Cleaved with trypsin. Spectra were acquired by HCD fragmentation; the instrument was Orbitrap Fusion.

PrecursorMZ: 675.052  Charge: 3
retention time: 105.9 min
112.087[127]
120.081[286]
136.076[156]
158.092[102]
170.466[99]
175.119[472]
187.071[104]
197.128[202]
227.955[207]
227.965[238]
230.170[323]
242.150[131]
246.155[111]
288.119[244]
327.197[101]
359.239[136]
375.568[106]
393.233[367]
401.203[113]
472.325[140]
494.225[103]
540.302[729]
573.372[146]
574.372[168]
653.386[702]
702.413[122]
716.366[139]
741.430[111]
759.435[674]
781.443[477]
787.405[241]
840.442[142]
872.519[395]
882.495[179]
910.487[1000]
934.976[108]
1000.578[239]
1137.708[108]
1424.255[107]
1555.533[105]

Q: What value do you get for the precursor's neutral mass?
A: 2022.134 Da; that is (m/z − 1.00728) times 3.

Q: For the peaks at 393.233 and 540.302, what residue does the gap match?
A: The peaks are 147.069 apart, matching phenylalanine (F) with residue mass 147.068.

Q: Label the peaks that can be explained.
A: y1+ +R 175.119, y2+ +A 246.155, y3+ +I 359.239, y4+ +L 472.325, y5+ +T 573.372, y6+ +E 702.413, y7+ +G 759.435, y8+ +L 872.519, y9+ +Q 1000.578, b1+ +[+229.1629]-Y 393.233, b2+ +F 540.302, b3+ +L 653.386, b4+ +Q 781.443, b5+ +E 910.487, y1-NH3+ 158.092, y7-H2O+ 741.430, a5+ 882.495, int(GE) 187.071, int(LQ) 242.150, int(GET) 288.119, int(LGET) 401.203, imm(R-NH3) 112.087, imm(F) 120.081, imm(Y) 136.076, intact tag 230.170

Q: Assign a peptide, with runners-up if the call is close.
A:
1) [+229.1629]-YFLQEIQLGETLIAR [99%]

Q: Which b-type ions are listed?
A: b1, b2, b3, b4 and b5.